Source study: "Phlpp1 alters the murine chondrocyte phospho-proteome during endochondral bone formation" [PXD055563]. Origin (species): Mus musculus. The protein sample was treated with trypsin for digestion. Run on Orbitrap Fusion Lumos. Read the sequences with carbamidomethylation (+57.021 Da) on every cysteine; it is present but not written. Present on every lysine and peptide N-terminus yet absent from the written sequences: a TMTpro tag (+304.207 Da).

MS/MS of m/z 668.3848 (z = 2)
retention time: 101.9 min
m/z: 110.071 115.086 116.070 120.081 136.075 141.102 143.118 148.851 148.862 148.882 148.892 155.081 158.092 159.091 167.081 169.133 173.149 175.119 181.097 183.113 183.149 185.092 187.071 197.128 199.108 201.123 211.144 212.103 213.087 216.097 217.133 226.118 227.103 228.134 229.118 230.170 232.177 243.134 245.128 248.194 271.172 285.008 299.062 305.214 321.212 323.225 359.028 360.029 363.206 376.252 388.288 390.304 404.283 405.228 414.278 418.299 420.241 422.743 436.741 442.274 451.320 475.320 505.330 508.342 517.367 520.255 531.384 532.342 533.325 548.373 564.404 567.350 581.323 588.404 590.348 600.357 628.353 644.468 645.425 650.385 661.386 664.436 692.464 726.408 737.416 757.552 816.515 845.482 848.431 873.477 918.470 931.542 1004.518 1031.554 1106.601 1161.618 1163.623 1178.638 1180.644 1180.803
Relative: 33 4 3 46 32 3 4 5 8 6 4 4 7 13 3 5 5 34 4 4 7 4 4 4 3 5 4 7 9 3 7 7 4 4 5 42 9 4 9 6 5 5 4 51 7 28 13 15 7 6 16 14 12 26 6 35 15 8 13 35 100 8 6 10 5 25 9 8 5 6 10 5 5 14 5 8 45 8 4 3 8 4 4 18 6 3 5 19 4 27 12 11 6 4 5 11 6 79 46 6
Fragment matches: 158.09: y1-NH3+, 175.12: y1+, 305.21: tag ion, 390.30: a1+, 405.23: y3+, 418.30: b1+, 475.32: b2+, 520.26: y4+, 588.40: b3+, 816.52: b5+, 918.47: y8+, 931.54: b6+
Likeliest peptide: IGLIN(deam)DMVR (0.99)
Modifications: deamidation on N5; Elemental formula: C52[13C]7H103N13[15N]2O17S; Theoretical neutral mass: 1334.7553 Da; Mass error: -0.2 ppm; Intensity explained: 19%; Backbone bonds with an ion: 6 of 8; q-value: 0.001; From protein: Eukaryotic translation initiation factor 3 subunit A (Eif3a, P23116); Taxon: Mus musculus; Precursor neutral mass: 1334.755 Da